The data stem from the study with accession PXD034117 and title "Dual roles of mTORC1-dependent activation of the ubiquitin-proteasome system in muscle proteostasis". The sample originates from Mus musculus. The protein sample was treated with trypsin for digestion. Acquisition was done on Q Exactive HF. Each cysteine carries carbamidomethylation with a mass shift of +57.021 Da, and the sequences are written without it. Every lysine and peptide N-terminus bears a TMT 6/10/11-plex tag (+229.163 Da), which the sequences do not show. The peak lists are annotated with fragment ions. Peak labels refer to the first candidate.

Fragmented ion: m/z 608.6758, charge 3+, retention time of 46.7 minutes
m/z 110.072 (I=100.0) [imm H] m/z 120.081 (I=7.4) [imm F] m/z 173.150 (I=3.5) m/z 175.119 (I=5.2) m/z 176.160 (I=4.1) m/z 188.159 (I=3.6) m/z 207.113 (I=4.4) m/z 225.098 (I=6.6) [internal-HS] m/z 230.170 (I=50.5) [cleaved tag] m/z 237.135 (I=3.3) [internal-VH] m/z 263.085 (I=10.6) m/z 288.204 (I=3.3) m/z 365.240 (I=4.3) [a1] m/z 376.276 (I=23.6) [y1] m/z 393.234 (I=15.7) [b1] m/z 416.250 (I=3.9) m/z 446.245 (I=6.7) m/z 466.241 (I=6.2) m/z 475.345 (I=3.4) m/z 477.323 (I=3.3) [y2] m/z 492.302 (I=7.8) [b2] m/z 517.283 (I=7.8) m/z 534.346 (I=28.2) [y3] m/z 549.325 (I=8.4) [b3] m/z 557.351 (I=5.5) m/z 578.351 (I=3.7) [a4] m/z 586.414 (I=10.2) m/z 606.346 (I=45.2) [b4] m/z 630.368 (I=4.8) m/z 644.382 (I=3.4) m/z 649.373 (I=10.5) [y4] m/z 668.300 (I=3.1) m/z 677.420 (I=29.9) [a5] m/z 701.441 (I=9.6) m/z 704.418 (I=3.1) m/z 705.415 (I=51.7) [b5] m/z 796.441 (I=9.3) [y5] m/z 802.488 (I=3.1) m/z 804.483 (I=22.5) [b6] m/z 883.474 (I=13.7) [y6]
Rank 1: YVGGVVHSFDGTK
Certainty: near certain, 99%
PTMs: only the fixed ones
Formula: C78[13C]8H132N18[15N]2O23
Intensity explained: 81%
Backbone bonds with an ion: 12 of 12
Organism: Mus musculus
Neutral mass: 1823.006 Da
Residues the ladder does not order: none